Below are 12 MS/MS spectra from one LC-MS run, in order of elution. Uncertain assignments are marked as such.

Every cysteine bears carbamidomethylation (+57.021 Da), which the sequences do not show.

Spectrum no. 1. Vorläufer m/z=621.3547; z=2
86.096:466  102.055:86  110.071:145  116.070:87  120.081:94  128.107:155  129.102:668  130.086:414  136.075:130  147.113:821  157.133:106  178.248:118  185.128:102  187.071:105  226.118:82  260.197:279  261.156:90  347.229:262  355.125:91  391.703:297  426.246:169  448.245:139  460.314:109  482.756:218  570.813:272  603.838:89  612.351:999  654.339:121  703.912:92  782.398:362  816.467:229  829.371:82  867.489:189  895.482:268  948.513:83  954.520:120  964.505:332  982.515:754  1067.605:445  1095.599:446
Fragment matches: {"y(1) +K": 147.11, "y(2) +I": 260.20, "y(3) +S": 347.23, "y(4) +L": 460.31, "y(7) +PMQ": 816.47, "b(3) +[Acetyl]-LNR": 426.25, "b(5) +PM": 654.34, "b(6) +Q": 782.40, "b(6)++": 391.70, "b(7) +L": 895.48, "b(7)++": 448.25, "b(8) +S": 982.52, "b(9) +I": 1095.60, "y(1)-H2O": 129.10, "y(1)-NH3": 130.09, "b(8)-H2O": 964.51, "b(8)-H2O++": 482.76, "a(1)": 128.11, "a(7)": 867.49, "a(8)": 954.52, "a(9)": 1067.61, "prec-H2O++": 612.35, "imm(L/I)": 86.10}
Matches: {"[Acetyl]-LNRPMQLSIK": "moderate"}

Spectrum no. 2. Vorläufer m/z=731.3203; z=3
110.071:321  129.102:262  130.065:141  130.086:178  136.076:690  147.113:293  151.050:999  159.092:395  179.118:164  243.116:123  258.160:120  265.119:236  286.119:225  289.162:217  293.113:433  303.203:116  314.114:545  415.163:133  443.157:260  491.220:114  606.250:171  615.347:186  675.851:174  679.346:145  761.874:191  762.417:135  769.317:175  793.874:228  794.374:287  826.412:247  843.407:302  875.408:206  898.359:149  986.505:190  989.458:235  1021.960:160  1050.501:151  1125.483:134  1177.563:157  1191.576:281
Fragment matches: none
Matches: no reliable match

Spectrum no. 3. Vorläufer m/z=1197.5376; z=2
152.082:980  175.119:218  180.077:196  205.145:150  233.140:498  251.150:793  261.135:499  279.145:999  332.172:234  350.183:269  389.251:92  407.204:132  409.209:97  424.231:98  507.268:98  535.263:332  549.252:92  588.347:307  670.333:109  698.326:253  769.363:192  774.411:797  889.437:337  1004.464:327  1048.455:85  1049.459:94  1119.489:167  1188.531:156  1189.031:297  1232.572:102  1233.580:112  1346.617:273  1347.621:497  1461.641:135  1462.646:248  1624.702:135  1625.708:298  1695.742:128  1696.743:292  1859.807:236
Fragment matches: {"y(1) +R": 175.12, "y(3) +TL": 389.25, "y(5) +AQ": 588.35, "y(7) +GE": 774.41, "y(8) +D": 889.44, "y(9) +D": 1004.46, "y(10) +D": 1119.49, "y(11) +L": 1232.57, "y(12) +N": 1346.62, "y(13) +D": 1461.64, "y(14) +Y": 1624.70, "y(15) +A": 1695.74, "b(9)": 1048.46, "y(19)-NH3++": 1049.46, "prec-H2O++": 1188.53, "prec-NH3++": 1189.03, "y(11) 13C": 1233.58}
Matches: {"[Carbamyl]-HVAGQYAYDNLDDDGEAQTLR": "moderate"}

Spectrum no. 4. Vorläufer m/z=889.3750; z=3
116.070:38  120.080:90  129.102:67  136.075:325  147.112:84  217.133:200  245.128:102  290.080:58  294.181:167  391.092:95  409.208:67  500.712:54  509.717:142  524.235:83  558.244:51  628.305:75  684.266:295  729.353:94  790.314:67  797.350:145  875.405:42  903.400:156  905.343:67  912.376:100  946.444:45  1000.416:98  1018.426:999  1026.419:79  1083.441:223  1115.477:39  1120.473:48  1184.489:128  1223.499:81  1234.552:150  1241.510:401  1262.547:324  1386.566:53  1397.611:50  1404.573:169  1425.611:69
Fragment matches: none
Matches: unassigned

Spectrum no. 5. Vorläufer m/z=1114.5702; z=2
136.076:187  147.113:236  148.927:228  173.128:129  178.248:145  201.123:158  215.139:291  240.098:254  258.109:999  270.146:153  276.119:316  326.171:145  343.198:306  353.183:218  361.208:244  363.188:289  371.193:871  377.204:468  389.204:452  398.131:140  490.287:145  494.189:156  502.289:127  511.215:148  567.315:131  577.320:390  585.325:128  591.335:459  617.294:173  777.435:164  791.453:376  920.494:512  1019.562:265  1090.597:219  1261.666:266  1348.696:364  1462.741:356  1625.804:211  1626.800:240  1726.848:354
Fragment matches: {"y(1) +K": 147.11, "y(3) +SE[Methyl]": 377.20, "y(4) +I": 490.29, "y(5) +T": 591.34, "y(7) +TV": 791.45, "y(8) +E": 920.49, "y(9) +V": 1019.56, "y(10) +A": 1090.60, "y(12) +GN": 1261.67, "y(13) +S": 1348.70, "y(14) +N": 1462.74, "y(15) +Y": 1625.80, "y(16) +T": 1726.85, "b(3) +TSS": 276.12, "b(4) +I": 389.20, "b(5) +I": 502.29, "b(3)-H2O": 258.11, "b(4)-H2O": 371.19, "b(6)-H2O": 585.33, "a(4)": 361.21, "int(SI-CO)": 173.13, "int(SI)": 201.12, "int(IT)": 215.14, "imm(Y)": 136.08, "y(15) 13C": 1626.80}
Matches: {"TSSIITYNSGNAVETVTISE[Methyl]K": "strong"}
Chemical formula: C95H158N24O37; Residues whose order the peaks leave open: T1-S3, G10-N11, T15-V16, S19-E20

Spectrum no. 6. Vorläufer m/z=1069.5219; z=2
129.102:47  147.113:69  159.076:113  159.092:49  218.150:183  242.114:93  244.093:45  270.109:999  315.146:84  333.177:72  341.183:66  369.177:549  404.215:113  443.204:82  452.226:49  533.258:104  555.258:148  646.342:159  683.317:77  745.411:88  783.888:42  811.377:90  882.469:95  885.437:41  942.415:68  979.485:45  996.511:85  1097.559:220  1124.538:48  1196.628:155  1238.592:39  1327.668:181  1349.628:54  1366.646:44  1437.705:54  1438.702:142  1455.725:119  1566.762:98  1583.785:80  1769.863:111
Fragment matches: {"y(1) +K": 147.11, "y(2) +A": 218.15, "y(3) +D": 333.18, "y(4) +A": 404.22, "y(5) +E": 533.26, "y(6) +L": 646.34, "y(7) +V": 745.41, "y(8) +H": 882.47, "y(9) +N": 996.51, "y(10) +T": 1097.56, "y(11) +V": 1196.63, "y(12) +M": 1327.67, "y(13) +Q": 1455.73, "y(14) +Q": 1583.79, "y(15) +W": 1769.86, "y(15)++": 885.44, "b(2) +[Delta:H(2)C(2)]-DQ": 270.11, "b(3) +V": 369.18, "b(4) +W": 555.26, "b(5) +Q": 683.32, "b(6) +Q": 811.38, "b(7) +M": 942.42, "y(1)-H2O": 129.10, "y(9)-NH3": 979.49, "y(13)-H2O": 1437.71, "y(13)-NH3": 1438.70, "y(14)-NH3": 1566.76, "y(14)-NH3++": 783.89, "a(2)": 242.11, "a(3)": 341.18, "int(WQ)": 315.15, "int(WQQ)": 443.20, "int(VTNH)": 452.23, "imm(W)": 159.09}
Matches: {"[Delta:H(2)C(2)]-DQVWQQMVTNHVLEADAK": "strong"}
Residues whose order the peaks leave open: D1-Q2

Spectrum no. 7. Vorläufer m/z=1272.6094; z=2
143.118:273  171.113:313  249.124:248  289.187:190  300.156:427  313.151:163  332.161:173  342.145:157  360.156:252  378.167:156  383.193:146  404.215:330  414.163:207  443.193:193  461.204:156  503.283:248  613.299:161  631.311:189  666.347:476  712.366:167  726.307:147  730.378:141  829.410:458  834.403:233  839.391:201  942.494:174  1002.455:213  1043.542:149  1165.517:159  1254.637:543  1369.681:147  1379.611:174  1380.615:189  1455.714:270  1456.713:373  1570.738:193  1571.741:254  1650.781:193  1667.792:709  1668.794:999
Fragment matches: {"y(3) +AAK": 289.19, "y(4) +D": 404.22, "y(5) +V": 503.28, "y(6) +Y": 666.35, "y(7) +Y": 829.41, "y(8) +L": 942.49, "y(9) +T": 1043.54, "y(11) +PN": 1254.64, "y(14) +NSN[Deamidated]": 1570.74, "y(15) +P": 1667.79, "y(15)++": 834.40, "b(2) +GI": 171.11, "b(3) +E": 300.16, "y(15)-NH3": 1650.78, "b(6)-H2O": 631.31, "b(7)-H2O": 730.38, "a(2)": 143.12, "int(FT)": 249.12, "int(PNT)": 313.15, "int(EFT-H2O)": 360.16, "int(EFT)": 378.17, "int(PNSN[Deamidated])": 414.16, "y(14) 13C": 1571.74, "y(15) 13C": 1668.79}
Matches: {"GIEFTTVEPNSN[Deamidated]PNTLYYVDAAK": "weak", "GIEFTTVEPN[Deamidated]SNPNTLYYVDAAK": "weak"}

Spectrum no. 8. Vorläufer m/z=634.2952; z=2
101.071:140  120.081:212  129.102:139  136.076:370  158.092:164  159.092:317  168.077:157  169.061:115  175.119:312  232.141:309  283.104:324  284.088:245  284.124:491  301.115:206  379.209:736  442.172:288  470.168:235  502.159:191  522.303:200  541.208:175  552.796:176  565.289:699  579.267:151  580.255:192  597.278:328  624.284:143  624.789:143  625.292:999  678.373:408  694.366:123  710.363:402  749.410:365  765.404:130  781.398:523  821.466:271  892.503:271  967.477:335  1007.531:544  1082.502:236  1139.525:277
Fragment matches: {"y(1) +R": 175.12, "y(2) +G": 232.14, "y(3) +F": 379.21, "y(4) +W[Dioxidation]": 597.28, "y(5) +I": 710.36, "y(6) +A": 781.40, "y(7) +W": 967.48, "y(8) +D": 1082.50, "y(9) +G": 1139.53, "b(3) +QGD": 301.12, "y(4)-H2O": 579.27, "y(4)-NH3": 580.26, "b(2)-H2O": 168.08, "b(2)-NH3": 169.06, "b(3)-H2O": 283.10, "b(3)-NH3": 284.09, "b(4)-NH3": 470.17, "b(5)-NH3": 541.21, "a(1)": 101.07, "a(2)": 158.09, "prec-H2O++": 625.29, "imm(F)": 120.08, "imm(W)": 159.09}
Matches: {"QGDWAIW[Dioxidation]FGR": "moderate", "QGDW[Dioxidation]AIWFGR": "very weak"}

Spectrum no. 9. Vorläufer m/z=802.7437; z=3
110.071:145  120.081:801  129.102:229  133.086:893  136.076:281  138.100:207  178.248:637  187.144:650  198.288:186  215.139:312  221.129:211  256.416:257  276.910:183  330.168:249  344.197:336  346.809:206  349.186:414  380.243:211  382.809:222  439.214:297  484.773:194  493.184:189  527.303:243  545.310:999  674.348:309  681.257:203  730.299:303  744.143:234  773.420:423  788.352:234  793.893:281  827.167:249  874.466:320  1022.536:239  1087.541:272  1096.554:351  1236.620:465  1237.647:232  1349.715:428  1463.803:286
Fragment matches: {"y(2) +W[Oxidation]K": 349.19, "y(4) +PV": 545.31, "y(5) +E": 674.35, "y(6) +V": 773.42, "y(7) +T": 874.47, "y(11)": 1236.62, "y(12) +I": 1349.72, "y(20)++": 1096.55, "b(2) +IT": 215.14, "y(1)-H2O": 129.10, "y(20)-H2O++": 1087.54, "b(3)-H2O": 344.20, "a(2)": 187.14, "int(TVE)": 330.17, "int(GMHI)": 439.21, "imm(H)": 110.07, "imm(F)": 120.08}
Matches: {"ITFAADGMHIIGSAFTVEPVW[Oxidation]K": "weak"}

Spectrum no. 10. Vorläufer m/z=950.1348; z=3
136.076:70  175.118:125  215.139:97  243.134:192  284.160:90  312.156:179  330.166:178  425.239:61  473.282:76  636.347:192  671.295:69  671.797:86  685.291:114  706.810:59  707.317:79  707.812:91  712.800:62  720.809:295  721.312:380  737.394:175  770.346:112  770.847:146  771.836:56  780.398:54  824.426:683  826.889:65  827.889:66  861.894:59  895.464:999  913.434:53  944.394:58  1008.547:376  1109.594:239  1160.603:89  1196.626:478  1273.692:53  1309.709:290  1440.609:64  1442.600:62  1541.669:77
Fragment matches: {"y(1) +R": 175.12, "y(4) +NAL": 473.28, "y(5) +Y": 636.35, "y(6) +T": 737.39, "y(7) +S": 824.43, "y(8) +A": 895.46, "y(9) +L": 1008.55, "y(10) +T": 1109.59, "y(11) +S": 1196.63, "y(12) +L": 1309.71, "b(2) +LE": 243.13, "b(3) +S": 330.17, "b(3)-H2O": 312.16, "b(4)-H2O": 425.24, "a(2)": 215.14, "imm(Y)": 136.08}
Matches: {"LESIYAQDPSNEAVLSTLASTYNALR and a sodium ion in place of a proton (+21.982 Da), position not fixed by the fragments": "strong"}

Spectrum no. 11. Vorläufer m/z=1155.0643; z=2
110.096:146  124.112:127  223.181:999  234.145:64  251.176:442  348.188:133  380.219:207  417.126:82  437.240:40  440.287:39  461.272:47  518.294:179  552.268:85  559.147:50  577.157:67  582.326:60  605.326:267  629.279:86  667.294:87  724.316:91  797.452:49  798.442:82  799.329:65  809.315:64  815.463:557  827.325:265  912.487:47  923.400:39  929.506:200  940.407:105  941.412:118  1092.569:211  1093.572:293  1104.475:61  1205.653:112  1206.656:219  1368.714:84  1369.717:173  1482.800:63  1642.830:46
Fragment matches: {"y(2) +SK": 234.15, "y(3) +N": 348.19, "y(4) +L": 461.27, "y(5) +G": 518.29, "y(6) +S": 605.33, "y(8) +PL": 815.46, "y(9) +N": 929.51, "y(10) +Y": 1092.57, "y(11) +I": 1205.65, "y(12) +Y": 1368.71, "b(9)": 941.41, "b(10) +Y": 1104.48, "y(8)-H2O": 797.45, "y(8)-NH3": 798.44, "y(9)-NH3": 912.49, "b(9)-H2O": 923.40, "int(PLSGLN)": 582.33}
Matches: {"IVEGD[Dehydrated]DGCLYIYNPLSGLNSK": "very weak", "IVEGDD[Dehydrated]GCLYIYNPLSGLNSK": "very weak", "IVE[Dehydrated]GDDGCLYIYNPLSGLNSK": "very weak"}

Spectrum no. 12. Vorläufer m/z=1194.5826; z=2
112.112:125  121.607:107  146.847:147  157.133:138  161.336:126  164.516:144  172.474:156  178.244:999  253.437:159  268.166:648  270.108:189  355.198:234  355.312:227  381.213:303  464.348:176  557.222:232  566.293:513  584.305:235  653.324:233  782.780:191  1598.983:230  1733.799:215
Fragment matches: {"y(3) +FSK": 381.21, "y(6) +GGA": 566.29, "y(7) +S": 653.32, "b(2) +[Delta:H(2)C(2)]-LQ": 268.17, "b(3) +S": 355.20, "b(5) +QT": 584.31, "a(1)": 112.11}
Matches: {"[Delta:H(2)C(2)]-LQSQTAGGLM[Oxidation]SLLDMFSGGAFSK": "very weak", "[Delta:H(2)C(2)]-LQSQTAGGLMSLLDM[Oxidation]FSGGAFSK": "very weak"}

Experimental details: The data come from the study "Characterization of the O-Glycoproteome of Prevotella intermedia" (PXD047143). The origin of the sample is Prevotella intermedia ATCC 25611 = DSM 20706. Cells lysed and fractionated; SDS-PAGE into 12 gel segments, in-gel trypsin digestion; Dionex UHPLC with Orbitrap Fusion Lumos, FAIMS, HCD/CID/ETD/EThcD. Sample conditions: strain: ATCC 25611. enzyme=trypsin. Acquired on Orbitrap Fusion Lumos.